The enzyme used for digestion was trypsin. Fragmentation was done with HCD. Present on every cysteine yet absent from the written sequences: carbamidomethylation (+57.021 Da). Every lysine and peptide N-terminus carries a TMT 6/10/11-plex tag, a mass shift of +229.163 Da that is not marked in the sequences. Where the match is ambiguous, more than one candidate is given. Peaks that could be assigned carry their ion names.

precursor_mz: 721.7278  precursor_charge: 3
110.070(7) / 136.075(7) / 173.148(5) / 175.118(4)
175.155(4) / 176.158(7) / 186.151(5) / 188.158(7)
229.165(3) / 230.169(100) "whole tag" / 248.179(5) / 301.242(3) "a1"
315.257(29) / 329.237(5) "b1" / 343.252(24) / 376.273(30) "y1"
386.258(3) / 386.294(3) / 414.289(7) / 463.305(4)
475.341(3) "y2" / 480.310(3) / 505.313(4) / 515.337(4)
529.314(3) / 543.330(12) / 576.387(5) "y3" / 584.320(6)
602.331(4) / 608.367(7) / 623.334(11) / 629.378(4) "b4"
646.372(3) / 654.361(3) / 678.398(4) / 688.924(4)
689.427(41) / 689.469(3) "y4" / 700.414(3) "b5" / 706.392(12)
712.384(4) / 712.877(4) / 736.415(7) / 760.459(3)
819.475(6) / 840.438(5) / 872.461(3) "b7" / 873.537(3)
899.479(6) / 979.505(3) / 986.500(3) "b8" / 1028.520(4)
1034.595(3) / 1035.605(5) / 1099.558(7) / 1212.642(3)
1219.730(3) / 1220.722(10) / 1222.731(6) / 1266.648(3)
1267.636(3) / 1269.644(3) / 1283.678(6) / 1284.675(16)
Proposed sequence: VSNVAGDNACSGILTVK (90%)
Modified residues: only the fixed ones
Elemental formula: C86[13C]8H161N23[15N]2O30S
Theoretical neutral mass: 2162.1771 Da
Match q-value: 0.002